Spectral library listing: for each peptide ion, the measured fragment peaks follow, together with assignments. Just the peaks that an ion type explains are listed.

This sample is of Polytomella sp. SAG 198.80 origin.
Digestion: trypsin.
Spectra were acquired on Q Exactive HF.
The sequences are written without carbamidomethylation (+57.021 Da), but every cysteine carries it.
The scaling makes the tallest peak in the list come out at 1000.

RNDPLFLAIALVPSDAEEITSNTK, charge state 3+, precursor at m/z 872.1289
300.118/21 <internal PSD>
372.194/33 <b6++>
386.177/39 <b3+>
428.737/144 <b7++>
449.235/39 <y4+>
464.255/391 <b8++>
500.197/34 <internal PSDAE>
520.799/189 <b9++>
550.283/100 <y5+>
556.316/127 <b10++>
596.311/29 <b5+>
629.242/72 <internal PSDAEE>
646.298/104 <y12++>
663.362/70 <y6+>
743.383/230 <b6+>
792.401/84 <y7+>
856.467/208 <b7+>
927.503/1000 <b8+>
992.480/43 <y9+>
1040.588/102 <b9+>
1107.517/106 <y10+>
1111.622/647 <b10+>
1118.573/47 <b21-NH3++>
1194.546/178 <y11+>
1224.709/403 <b11+>
1273.590/186 <y12-H2O+>
1323.766/179 <b12+>
Estimated confidence: 0.99

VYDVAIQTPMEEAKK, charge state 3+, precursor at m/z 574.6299
129.102/175 <y1-H2O+>
136.076/237 <Y immonium>
147.113/79 <y1+>
235.144/146 <a2+>
286.139/181 <internal DVA>
311.172/63 <internal EAK-H2O>
329.183/59 <internal EAK>
378.165/142 <b3+>
487.188/84 <internal PMEE>
548.266/90 <b5+>
604.331/84 <y5+>
735.373/103 <y6+>
814.414/114 <y7-H2O+>
832.423/1000 <y7+>
933.467/591 <y8+>
1044.501/584 <y9-NH3+>
1061.518/230 <y9+>
Estimated confidence: 0.99

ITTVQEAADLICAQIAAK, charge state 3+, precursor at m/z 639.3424
129.102/14 <y1-H2O+>
147.112/29 <y1+>
197.128/14 <b2-H2O+>
201.123/24 <y2-NH3+>
218.149/25 <y2+>
228.133/14 <internal VQ>
232.074/19 <internal CA>
242.150/21 <internal QI>
258.107/28 <internal QE>
289.186/51 <y3+>
298.175/30 <b3-H2O+>
313.185/13 <internal AQI>
329.143/19 <internal QEA>
360.132/134 <internal CAQ>
381.203/32 <y7++>
387.150/12 <internal EAAD>
397.245/27 <b4-H2O+>
402.269/64 <y4+>
415.254/13 <b4+>
473.218/55 <internal ICAQ>
513.304/20 <y5-NH3+>
530.328/50 <y5+>
543.310/68 <b5+>
601.368/203 <y6+>
672.354/72 <b6+>
725.375/32 <b7-H2O+>
743.383/128 <b7+>
761.396/1000 <y7+>
814.422/55 <b8+>
874.476/331 <y8+>
911.440/44 <b9-H2O+>
929.452/216 <b9+>
1024.532/195 <b10-H2O+>
Estimated confidence: 0.99

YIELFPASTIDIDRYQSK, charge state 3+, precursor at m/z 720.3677
120.080/47 <F immonium>
129.101/30 <y1-H2O+>
136.075/94 <Y immonium>
147.112/19 <y1+>
169.096/31 <internal PA>
215.137/53 <internal TI>
234.143/19 <y2+>
243.132/79 <internal IE>
249.158/247 <a2+>
256.128/26 <internal PAS>
277.152/100 <b2+>
357.174/33 <internal PAST>
390.197/24 <internal ELF>
406.195/115 <b3+>
519.281/21 <b4+>
525.262/27 <y4+>
663.334/195 <y11++>
681.363/181 <y5+>
698.852/142 <y12++>
738.367/147 <y13-H2O++>
747.378/910 <y13++>
796.387/105 <y6+>
812.399/62 <y14-NH3++>
820.911/296 <y14++>
909.474/303 <y7+>
1024.496/667 <y8+>
1137.580/355 <y9+>
1238.623/291 <y10+>
1325.661/704 <y11+>
1396.702/625 <y12+>
1493.743/1000 <y13+>
Estimated confidence: 0.99